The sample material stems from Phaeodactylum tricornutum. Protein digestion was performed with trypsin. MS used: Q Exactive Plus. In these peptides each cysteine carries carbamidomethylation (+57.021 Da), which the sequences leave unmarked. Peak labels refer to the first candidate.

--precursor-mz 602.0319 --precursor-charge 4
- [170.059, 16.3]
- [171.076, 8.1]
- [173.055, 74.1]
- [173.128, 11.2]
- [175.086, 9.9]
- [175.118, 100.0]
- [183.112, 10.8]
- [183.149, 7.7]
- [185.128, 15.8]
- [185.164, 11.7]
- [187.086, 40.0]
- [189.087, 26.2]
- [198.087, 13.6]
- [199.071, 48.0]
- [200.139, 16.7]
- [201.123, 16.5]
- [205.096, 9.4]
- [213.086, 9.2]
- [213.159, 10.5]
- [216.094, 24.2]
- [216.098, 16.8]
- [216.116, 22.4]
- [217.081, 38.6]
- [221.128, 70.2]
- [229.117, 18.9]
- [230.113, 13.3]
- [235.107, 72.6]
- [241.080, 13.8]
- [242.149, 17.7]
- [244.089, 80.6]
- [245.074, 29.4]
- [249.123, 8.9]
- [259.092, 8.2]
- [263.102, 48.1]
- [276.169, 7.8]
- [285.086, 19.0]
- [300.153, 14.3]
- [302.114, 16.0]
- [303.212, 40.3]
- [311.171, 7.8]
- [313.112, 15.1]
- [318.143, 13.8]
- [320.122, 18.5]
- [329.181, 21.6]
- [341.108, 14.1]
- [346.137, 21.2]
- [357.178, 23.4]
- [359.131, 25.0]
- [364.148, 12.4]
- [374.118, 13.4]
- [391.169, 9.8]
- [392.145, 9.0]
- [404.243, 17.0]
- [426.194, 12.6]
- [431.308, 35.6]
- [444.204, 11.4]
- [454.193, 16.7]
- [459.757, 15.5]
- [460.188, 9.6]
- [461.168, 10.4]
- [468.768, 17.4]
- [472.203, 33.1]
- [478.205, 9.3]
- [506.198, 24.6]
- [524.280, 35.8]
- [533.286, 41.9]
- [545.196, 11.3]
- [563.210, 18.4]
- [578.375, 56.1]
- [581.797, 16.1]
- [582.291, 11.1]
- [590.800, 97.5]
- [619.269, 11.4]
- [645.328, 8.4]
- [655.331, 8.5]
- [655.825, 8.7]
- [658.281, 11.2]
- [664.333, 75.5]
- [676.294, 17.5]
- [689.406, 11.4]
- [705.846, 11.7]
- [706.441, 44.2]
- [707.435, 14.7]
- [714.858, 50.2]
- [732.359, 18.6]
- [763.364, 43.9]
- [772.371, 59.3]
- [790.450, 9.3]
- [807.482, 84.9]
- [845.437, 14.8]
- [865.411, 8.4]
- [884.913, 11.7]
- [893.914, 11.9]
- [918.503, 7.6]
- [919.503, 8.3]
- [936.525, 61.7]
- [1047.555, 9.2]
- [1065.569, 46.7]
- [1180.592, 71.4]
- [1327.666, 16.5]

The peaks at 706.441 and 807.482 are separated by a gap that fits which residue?
The gap is 101.041, which matches threonine (T), residue mass 101.048.

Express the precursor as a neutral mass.
The neutral mass is 2404.098 Da, from (m/z − 1.00728) × 4.

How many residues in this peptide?
Length: 20 residues.

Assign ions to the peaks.
175.118: y1, 303.212: y2, 431.308: y3, 578.375: y4, 706.441: y5, 807.482: y6, 404.243: y6++, 936.525: y7, 468.768: y7++, 1065.569: y8, 533.286: y8++, 1180.592: y9, 590.800: y9++, 1327.666: y10, 664.333: y10++, 714.858: y11++, 772.371: y12++, 865.411: y13++, 893.914: y14++, 173.055: b2, 244.089: b3, 357.178: b4, 472.203: b5, 619.269: b6, 676.294: b7, 689.406: y5-NH3, 790.450: y6-NH3, 918.503: y7-H2O, 919.503: y7-NH3, 459.757: y7-H2O++, 1047.555: y8-H2O, 524.280: y8-H2O++, 581.797: y9-H2O++, 582.291: y9-NH3++, 655.331: y10-H2O++, 655.825: y10-NH3++, 705.846: y11-H2O++, 763.364: y12-H2O++, 884.913: y14-H2O++, 454.193: b5-H2O, 658.281: b7-H2O, 216.098: a3, 329.181: a4, 444.204: a5, 185.128: internal-AI, 189.087: internal-DT-CO, 199.071: internal-DT-H2O, 201.123: internal-ID-CO, 205.096: internal-FG, 217.081: internal-DT, 221.128: internal-TF-CO, 229.117: internal-ID, 230.113: internal-TQ, 235.107: internal-DF-CO, 241.080: internal-EE-H2O, 242.149: internal-GAI, 245.074: internal-DE, 249.123: internal-TF, 259.092: internal-EE, 263.102: internal-DF, 276.169: internal-FK, 300.153: internal-AID, 302.114: internal-WD, 320.122: internal-DFG, 346.137: internal-DTF-H2O, 359.131: internal-GWD, 364.148: internal-DTF, 374.118: internal-DEE, 392.145: internal-FDE, 506.198: internal-DFGW

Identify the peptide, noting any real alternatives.
N[+0.9840]GAIDFGWDTFDEETQFKKR (99%)

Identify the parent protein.
Fucoxanthin-chlorophyll a-c binding protein C, chloroplastic (FCPC, Q08586), residues 148 to 167 (not unique: other genes encoding it, 5).

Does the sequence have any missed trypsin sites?
2, C-terminal to K18 and K19.